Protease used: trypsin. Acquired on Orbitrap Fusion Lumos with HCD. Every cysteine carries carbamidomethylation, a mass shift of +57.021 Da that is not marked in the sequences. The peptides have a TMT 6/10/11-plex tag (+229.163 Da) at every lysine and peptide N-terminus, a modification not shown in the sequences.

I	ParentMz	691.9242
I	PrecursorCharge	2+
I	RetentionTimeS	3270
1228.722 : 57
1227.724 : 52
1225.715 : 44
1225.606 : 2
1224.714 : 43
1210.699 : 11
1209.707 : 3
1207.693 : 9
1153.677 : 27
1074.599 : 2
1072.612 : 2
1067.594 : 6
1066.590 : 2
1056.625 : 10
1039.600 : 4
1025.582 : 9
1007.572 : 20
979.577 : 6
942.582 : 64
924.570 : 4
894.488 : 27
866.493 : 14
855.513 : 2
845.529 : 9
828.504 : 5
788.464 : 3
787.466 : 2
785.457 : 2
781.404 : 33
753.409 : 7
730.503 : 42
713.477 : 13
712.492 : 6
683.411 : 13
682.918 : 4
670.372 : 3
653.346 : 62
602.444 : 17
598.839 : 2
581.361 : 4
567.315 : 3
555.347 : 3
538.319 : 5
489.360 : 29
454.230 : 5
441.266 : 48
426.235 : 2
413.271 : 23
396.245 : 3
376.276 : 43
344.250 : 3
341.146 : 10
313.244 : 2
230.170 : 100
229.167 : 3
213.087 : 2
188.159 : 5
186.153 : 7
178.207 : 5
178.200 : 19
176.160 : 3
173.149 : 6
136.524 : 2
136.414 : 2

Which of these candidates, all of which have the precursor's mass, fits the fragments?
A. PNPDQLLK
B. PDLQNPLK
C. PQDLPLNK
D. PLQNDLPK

A; PNPDQLLK.

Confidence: secure
Assignments:
376.28 y1
489.36 y2
602.44 y3
730.50 y4
845.53 y5
942.58 y6
1056.63 y7
441.27 b2
538.32 b3
653.35 b4
781.40 b5
894.49 b6
1007.57 b7
712.49 y4-H2O
713.48 y4-NH3
828.50 y5-NH3
924.57 y6-H2O
1039.60 y7-NH3
413.27 a2
753.41 a5
866.49 a6
979.58 a7
682.92 p-H2O²⁺
683.41 p-NH3²⁺
213.09 internal PD
341.15 internal PDQ
454.23 internal PDQL
567.32 internal PDQLL
230.17 tag ion